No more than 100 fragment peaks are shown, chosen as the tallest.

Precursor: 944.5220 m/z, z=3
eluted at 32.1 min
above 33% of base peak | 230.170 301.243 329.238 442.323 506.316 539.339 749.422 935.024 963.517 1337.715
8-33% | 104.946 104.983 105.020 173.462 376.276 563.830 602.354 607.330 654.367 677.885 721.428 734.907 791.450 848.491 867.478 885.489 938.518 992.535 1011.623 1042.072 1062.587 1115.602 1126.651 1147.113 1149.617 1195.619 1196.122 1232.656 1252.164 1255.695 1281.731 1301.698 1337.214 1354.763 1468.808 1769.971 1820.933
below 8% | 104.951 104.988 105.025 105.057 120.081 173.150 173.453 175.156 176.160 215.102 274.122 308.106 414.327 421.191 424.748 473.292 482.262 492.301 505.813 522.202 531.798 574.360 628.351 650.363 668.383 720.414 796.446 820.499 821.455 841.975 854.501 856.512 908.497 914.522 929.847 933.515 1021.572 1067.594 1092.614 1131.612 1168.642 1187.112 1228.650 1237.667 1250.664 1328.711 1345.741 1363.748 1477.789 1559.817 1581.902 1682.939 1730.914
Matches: {"[+229.1629]-VIC[+57.0215]FVDVSTLNVEDK[+229.1629]DYK[+229.1629]": 0.99}
Mods: a TMT 6/10/11-plex tag on the N-terminus, carbamidomethylation on C3, a TMT 6/10/11-plex tag on K15 and a TMT 6/10/11-plex tag on K18 | Molecular formula: C119[13C]12H210N25[15N]3O38S | Theoretical neutral mass: 2830.5395 Da | Intensity explained: 78% | Organism: Homo sapiens | Neutral mass: 2830.544 Da
Annotation: y1 +K[+229.1629] 376.276 | y2 +Y 539.339 | y3 +D 654.367 | y4 +K[+229.1629] 1011.623 | y4(2+) 506.316 | y5 +D 1126.651 | y5(2+) 563.830 | y6 +E 1255.695 | y6(2+) 628.351 | y7 +V 1354.763 | y7(2+) 677.885 | y8 +N 1468.808 | y8(2+) 734.907 | y9 +L 1581.902 | y9(2+) 791.450 | y10 +T 1682.939 | y10(2+) 841.975 | y11 +S 1769.971 | y11(2+) 885.489 | y12(2+) +V 935.024 | y13(2+) +D 992.535 | y14(2+) +V 1042.072 | y15(2+) +F 1115.602 | y16(2+) +C[+57.0215] 1195.619 | y17(2+) +I 1252.164 | b1 +[+229.1629]-V 329.238 | b2 +I 442.323 | b3 +C[+57.0215] 602.354 | b4 +F 749.422 | b5 +V 848.491 | b6 +D 963.517 | b7 +V 1062.587 | b8 +S 1149.617 | b9 +T 1250.664 | b10 +L 1363.748 | b11 +N 1477.789 | b14 +VED 1820.933 | b16(2+) +K[+229.1629]D 1147.113 | b17(2+) +Y 1228.650 | y16-17(2+) 1187.112 | b8-18 1131.612 | b9-18 1232.656 | b10-18 1345.741 | a1 301.243 | a2 414.327 | a3 574.360 | a4 721.428 | a5 820.499 | p-18(3+) 938.518 | internal VD 215.102 | internal IC[+57.0215] 274.122 | internal C[+57.0215]F 308.106 | internal IC[+57.0215]F 421.191 | internal DK[+229.1629] 473.292 | internal C[+57.0215]FVD 522.202 | immonium F 120.081 | intact tag 230.170 | y16(2+)+i 1196.122

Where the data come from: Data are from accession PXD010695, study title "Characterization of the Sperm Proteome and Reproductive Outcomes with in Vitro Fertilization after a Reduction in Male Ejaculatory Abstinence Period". Material from Homo sapiens was analysed. Sample details: material: sperm from semen; clinical group: normal. The enzyme used for digestion was trypsin. Measured on Orbitrap Fusion (HCD).